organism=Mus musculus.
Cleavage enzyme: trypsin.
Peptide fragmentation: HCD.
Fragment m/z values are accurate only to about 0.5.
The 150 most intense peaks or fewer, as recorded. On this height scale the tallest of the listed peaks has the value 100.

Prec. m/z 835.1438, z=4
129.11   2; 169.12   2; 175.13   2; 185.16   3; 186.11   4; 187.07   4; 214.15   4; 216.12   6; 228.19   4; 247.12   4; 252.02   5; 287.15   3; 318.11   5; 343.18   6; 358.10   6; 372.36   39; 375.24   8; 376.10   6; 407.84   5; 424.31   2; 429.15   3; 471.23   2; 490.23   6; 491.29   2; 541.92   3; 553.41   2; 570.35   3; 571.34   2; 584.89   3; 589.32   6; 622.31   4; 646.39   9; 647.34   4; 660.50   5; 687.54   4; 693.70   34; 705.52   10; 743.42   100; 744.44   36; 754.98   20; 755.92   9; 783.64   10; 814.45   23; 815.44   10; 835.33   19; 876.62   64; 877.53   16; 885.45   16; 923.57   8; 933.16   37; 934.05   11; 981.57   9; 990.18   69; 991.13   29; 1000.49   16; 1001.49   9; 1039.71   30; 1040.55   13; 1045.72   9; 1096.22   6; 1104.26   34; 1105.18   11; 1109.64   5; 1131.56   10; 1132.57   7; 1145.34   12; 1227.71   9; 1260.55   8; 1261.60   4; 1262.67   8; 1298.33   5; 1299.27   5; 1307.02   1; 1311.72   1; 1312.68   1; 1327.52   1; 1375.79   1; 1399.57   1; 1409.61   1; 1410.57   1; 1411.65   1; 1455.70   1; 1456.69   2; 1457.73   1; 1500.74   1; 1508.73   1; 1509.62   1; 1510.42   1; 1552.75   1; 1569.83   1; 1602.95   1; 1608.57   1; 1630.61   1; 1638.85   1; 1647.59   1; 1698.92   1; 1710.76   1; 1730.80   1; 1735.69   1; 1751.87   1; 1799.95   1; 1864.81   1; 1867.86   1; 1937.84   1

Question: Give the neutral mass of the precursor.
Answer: A neutral mass of 3336.546 Da follows from (m/z − 1.00728) × 4.

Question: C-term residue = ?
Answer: Arginine (R).

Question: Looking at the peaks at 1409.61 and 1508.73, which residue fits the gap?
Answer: Observed difference: 99.12. Matching residue: valine (V). Residue mass: 99.07.

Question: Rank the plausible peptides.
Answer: NHEEEMNALRGQVGGEINVEMDAAPGVDLSR, near certain

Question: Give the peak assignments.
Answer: y1 (175.13); b2 (252.02); y7²⁺ (372.36); y3 (375.24); y8²⁺ (407.84); y4 (490.23); y4+i (491.29); y5 (589.32); y6 (646.39); y6+i (647.34); b19³⁺ (693.70); b12²⁺ (705.52); y7 (743.42); y7+i (744.44); b13²⁺ (754.98); b14²⁺ (783.64); y8 (814.45); y8+i (815.44); b16²⁺ (876.62); y9 (885.45); b17²⁺ (933.16); b18²⁺ (990.18); y10 (1000.49); y10+i (1001.49); b19²⁺ (1039.71); b20²⁺ (1104.26); y11 (1131.56); y11+i (1132.57); y24²⁺ (1227.71); y12 (1260.55); y12+i (1261.60); b23²⁺ (1262.67); b24²⁺ (1298.33); b12 (1409.61); b12+i (1410.57); b13 (1508.73); b13+i (1509.62)

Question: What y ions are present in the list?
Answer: y1, y3, y4, y5, y6, y7, y8, y9, y10, y11, y12 and y24.